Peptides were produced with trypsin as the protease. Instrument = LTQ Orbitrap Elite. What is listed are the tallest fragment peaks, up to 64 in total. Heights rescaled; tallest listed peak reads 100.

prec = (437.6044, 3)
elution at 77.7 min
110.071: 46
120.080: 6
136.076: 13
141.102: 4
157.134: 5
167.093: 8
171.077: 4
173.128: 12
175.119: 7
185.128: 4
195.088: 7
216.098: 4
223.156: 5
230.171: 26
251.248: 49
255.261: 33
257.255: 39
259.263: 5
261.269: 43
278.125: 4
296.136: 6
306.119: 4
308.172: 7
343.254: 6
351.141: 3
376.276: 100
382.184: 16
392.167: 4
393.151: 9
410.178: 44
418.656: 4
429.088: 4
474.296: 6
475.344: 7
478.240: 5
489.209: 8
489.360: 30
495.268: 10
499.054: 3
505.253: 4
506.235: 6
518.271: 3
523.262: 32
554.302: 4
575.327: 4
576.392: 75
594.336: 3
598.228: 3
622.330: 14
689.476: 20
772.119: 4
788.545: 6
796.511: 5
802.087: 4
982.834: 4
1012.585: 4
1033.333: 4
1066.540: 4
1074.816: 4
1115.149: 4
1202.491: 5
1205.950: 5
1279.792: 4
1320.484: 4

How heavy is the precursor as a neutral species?
1309.791 Da, which is the difference m/z − 1.00728 multiplied by 3.

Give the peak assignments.
y1+ (376.276) | y2+ (489.360) | y3+ (576.392) | y4+ (689.476) | y5+ (788.545) | b2+ (216.098) | b4+ (410.178) | b5+ (523.262) | b6+ (622.330) | b4-H2O+ (392.167) | b4-NH3+ (393.151) | b5-H2O+ (505.253) | b5-NH3+ (506.235) | a4+ (382.184) | a5+ (495.268) | a6+ (594.336) | int GH-CO (167.093) | int GH (195.088) | int TGH-H2O (278.125) | int TGH (296.136) | int GHI (308.172) | immonium H (110.071) | cleaved tag (230.171)

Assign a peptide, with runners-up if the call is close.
{"NTGHIVISIK[TMT6plex]": 0.99}

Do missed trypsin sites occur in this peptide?
Zero missed sites.

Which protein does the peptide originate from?
rRNA 2'-O-methyltransferase fibrillarin (MGAL_10B073723, A0A8B6ENU1), residues 251 to 260.